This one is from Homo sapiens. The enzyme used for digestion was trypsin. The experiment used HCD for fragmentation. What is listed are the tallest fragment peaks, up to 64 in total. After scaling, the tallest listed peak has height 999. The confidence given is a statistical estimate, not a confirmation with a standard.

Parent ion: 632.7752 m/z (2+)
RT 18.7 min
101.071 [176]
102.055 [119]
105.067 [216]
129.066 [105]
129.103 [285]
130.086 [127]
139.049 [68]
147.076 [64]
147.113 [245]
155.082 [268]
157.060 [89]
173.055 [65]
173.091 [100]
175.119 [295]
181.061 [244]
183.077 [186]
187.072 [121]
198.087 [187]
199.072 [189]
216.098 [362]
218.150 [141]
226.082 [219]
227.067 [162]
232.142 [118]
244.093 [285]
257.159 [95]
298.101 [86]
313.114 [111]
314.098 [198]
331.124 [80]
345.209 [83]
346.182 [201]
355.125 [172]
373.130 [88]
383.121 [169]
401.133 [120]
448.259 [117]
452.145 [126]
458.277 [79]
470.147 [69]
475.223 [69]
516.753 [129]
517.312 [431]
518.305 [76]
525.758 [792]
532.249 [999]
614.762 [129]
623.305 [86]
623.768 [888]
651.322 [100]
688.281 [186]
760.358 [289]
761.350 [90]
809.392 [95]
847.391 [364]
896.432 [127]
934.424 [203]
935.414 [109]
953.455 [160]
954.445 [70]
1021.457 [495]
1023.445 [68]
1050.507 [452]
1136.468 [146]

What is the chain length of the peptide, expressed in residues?
12 residues long.

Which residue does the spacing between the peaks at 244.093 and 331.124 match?
The difference is 87.031, which corresponds to serine (S), residue mass 87.032.

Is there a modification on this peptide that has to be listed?
No.

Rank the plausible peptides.
1. QDSSSEVGENGR (0.99)

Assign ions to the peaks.
532.249: y5; 623.768: precursor-18^2; 1021.457: y10; 847.391: y8; 216.098: a2; 175.119: y1; 760.358: y7; 244.093: b2; 226.082: b2-18; 934.424: y9; 346.182: y3; 314.098: b3-17; 101.071: a1; 227.067: b2-17; 187.072: int. GE; 401.133: b4-17; 102.055: Imm-E; 232.142: y2; 313.114: b3-18; 331.124: b3; 475.223: y4

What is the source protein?
Ubiquitin carboxyl-terminal hydrolase 24 (USP24, Q9UPU5), residues 1923 to 1934.

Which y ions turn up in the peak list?
y1, y2, y3, y4, y5, y7, y8, y9 and y10.

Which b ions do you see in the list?
b2 and b3.